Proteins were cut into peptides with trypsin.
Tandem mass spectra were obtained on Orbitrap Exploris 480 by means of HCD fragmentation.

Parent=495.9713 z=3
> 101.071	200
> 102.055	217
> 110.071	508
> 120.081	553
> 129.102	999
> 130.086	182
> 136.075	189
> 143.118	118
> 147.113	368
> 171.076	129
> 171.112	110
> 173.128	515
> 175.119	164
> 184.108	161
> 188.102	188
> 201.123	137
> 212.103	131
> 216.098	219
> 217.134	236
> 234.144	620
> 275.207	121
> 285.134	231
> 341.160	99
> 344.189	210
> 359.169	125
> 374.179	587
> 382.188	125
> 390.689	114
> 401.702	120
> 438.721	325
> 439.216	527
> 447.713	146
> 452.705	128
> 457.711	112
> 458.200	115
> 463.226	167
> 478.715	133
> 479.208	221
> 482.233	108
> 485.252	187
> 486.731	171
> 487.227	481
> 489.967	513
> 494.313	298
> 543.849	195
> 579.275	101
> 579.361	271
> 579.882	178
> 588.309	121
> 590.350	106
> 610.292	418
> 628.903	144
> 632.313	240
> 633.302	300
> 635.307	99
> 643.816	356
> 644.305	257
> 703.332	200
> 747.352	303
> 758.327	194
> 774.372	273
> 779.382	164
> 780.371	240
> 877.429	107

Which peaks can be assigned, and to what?
y1 +K = 147.113, y2 +K = 275.207, y5 +SVE = 590.350, y9²⁺ = 494.313, y10²⁺ +V = 543.849, y11²⁺ +A = 579.361, y12²⁺ +V = 628.903, y1-H2O = 129.102, y1-NH3 = 130.086, b2-H2O = 212.103, a1 = 101.071, p-H2O³⁺ = 489.967, immonium E = 102.055

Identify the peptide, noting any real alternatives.
QTVAVGVIKSVEKK
Match probability: 99%